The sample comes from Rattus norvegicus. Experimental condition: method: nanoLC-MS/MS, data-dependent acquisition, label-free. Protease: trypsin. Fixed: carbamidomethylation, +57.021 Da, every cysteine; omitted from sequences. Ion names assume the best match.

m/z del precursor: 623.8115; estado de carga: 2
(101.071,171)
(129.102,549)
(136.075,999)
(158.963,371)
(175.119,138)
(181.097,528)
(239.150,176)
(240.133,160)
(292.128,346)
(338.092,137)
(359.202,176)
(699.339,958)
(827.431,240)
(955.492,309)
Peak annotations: 175.119 = y1, 359.202 = y3, 699.339 = y6, 827.431 = y7, 955.492 = y8, 292.128 = b2, 101.071 = imm. Q, 136.075 = imm. Y
Peptide: YQQKPNESPR
Probability: 99%
Runners-up: n/a
Chemical formula: C53H83N17O18 | Calculated mass: 1245.6102 Da | Share of listed intensity explained: 63% | Bond coverage: 5 of 9 | Measured neutral mass: 1245.608 Da | Cleavage: one end was not made by the enzyme | Order not shown by the fragments: Y1-Q2, P5-E7, S8-P9